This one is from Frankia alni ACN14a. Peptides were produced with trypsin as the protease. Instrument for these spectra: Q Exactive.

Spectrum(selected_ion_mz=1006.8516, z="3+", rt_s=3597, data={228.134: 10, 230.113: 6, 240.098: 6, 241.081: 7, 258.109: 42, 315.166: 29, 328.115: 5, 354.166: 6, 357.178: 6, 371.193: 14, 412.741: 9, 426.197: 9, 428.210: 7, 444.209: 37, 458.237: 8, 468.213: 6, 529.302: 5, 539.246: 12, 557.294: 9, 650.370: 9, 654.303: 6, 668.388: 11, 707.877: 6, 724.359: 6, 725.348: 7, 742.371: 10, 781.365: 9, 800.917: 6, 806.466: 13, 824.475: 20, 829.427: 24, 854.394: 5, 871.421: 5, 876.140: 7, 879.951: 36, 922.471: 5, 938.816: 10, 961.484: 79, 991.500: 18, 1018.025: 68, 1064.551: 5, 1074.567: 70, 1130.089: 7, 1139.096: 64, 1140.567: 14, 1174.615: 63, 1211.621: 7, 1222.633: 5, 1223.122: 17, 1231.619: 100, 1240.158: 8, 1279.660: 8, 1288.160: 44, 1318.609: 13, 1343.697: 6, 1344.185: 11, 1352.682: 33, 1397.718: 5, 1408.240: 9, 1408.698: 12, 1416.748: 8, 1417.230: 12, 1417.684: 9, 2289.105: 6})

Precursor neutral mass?
The m/z less the proton mass (1.00728), all multiplied by 3, is 3017.533 Da.

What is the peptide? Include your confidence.
#1 SVQELNAELLYTGWSVFAADRPLPADR: very high, 99%

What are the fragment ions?
228.134	int(VQ)
230.113	int(QE-CO)
240.098	int(QE-H2O)
258.109	int(QE)
315.166	b3
357.178	int(VQE)
371.193	int(QEL)
412.741	y7^2
426.197	b4-H2O
444.209	b4
458.237	y4
529.302	a5
557.294	b5
707.877	y13^2
724.359	b7-H2O
725.348	b7-NH3
742.371	b7
800.917	y14^2
806.466	y7-H2O
824.475	y7
829.427	y15^2
854.394	b8-NH3
871.421	b8
879.951	y16^2
922.471	y8-NH3
961.484	y17^2
1018.025	y18^2
1064.551	y10-NH3
1074.567	y19^2
1130.089	y20-H2O^2
1139.096	y20^2
1174.615	y21^2
1211.621	y11-NH3
1222.633	y22-H2O^2
1223.122	y22-NH3^2
1231.619	y22^2
1279.660	y23-NH3^2
1288.160	y23^2
1343.697	b12-H2O
1344.185	y24-NH3^2
1352.682	y24^2
1397.718	y13-NH3

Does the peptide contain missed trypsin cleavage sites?
Count: 0.

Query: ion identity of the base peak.
m/z 1231.619 = y22^2; the last 22 residues (NAELLYTGWSVFAADRPLPADR), charge 2+.

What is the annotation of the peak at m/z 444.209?
It is b4 at m/z 444.209: the first 4 residues (SVQE), charge 1+.